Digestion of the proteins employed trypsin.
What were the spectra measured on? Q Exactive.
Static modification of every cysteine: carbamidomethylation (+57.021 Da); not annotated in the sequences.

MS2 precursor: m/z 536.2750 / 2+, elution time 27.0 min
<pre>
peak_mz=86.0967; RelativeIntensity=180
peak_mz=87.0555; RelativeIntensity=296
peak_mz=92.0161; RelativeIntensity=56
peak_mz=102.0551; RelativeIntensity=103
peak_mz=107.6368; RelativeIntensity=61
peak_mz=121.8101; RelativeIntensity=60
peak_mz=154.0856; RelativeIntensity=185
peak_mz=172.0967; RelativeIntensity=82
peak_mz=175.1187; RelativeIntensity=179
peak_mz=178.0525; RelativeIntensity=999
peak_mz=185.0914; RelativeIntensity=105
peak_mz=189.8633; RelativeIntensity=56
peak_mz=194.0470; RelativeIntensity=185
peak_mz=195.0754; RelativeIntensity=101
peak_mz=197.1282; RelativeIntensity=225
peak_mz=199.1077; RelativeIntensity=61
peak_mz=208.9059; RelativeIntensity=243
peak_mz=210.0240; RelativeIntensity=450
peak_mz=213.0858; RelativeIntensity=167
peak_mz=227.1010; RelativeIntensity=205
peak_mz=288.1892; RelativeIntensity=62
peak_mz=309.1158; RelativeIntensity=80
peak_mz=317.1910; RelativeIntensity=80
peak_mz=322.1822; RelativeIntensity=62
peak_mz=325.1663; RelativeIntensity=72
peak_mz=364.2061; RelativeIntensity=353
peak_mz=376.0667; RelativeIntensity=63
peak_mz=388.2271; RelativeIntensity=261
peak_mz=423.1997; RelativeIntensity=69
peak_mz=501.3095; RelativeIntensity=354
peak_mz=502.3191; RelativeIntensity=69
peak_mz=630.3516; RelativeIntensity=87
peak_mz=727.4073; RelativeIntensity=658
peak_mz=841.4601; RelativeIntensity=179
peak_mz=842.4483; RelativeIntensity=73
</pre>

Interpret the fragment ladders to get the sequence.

For the precursor at m/z 536.2750 in charge state 2+, the neutral mass is 1070.535 Da.

Series: y; read from: C-terminus; start: water plus a proton (19.018):
y1 175.1187: +156.1009 = R
y3 317.1910: +142.0723 = maybe A + A
y4 388.2271: +71.0361 = A
y5 501.3095: +113.0824 = L/I
y6 630.3516: +129.0421 = E
y7 727.4073: +97.0557 = P
y8 841.4601: +114.0528 = N
From: last y ion; to: whole peptide (MH+); difference: 230.08 = a gap that fits E + T (order open)

Partial sequence: (230.08 Da)NPELA(142.0723 Da)R. L stands for leucine or isoleucine, which have the same mass.

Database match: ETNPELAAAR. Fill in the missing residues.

ET accounts for the 230.08 gap (calc. 230.090).
AA accounts for the 142.0723 gap (calc. 142.074).
The peptide's calculated mass is 1070.536 Da.

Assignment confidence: 0.99
Assigned peaks: 86.0967 [Imm-L/I] | 87.0555 [Imm-N] | 102.0551 [a1] | 175.1187 [y1] | 213.0858 [b2-H2O] | 317.1910 [y3] | 364.2061 [y7++] | 388.2271 [y4] | 501.3095 [y5] | 630.3516 [y6] | 727.4073 [y7] | 841.4601 [y8]